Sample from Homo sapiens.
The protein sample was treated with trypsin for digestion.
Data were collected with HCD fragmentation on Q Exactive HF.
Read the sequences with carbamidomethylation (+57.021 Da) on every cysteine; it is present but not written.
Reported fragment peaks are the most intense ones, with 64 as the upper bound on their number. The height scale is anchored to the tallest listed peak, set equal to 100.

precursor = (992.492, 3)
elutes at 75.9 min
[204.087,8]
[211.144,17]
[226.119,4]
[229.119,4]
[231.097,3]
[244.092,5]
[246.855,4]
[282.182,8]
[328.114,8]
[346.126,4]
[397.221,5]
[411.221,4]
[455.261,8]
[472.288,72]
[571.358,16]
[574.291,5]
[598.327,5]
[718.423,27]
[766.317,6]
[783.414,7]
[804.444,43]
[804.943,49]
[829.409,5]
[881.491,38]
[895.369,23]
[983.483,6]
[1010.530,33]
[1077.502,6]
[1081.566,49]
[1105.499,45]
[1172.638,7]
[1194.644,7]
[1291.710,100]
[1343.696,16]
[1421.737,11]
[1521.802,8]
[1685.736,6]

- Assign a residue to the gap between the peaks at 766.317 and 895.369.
  gap=129.052; residue=glutamate (E); residue mass=129.043

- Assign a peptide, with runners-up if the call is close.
  DTEYKEEPLWYTEPIAEYFVPLSR
Posterior probability: 90%

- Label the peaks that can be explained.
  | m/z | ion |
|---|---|
| 1291.710 | y11 |
| 472.288 | y4 |
| 1081.566 | y9 |
| 1105.499 | b9 |
| 881.491 | y7 |
| 1010.530 | y8 |
| 718.423 | y6 |
| 895.369 | b7 |
| 211.144 | int. PL |
| 571.358 | y5 |
| 282.182 | int. PIA |
| 328.114 | b3-H2O |
| 455.261 | y4-NH3 |
| 1521.802 | y13 |
| 1194.644 | y10 |
| 766.317 | b6 |
| 574.291 | int. PIAEY |
| 397.221 | int. PLW |
| 346.126 | b3 |
| 411.221 | int. EPIA |
| 231.097 | int. TE |

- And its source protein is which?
  Uncharacterized protein KIAA0232 (KIAA0232, Q92628), residues 393 to 416.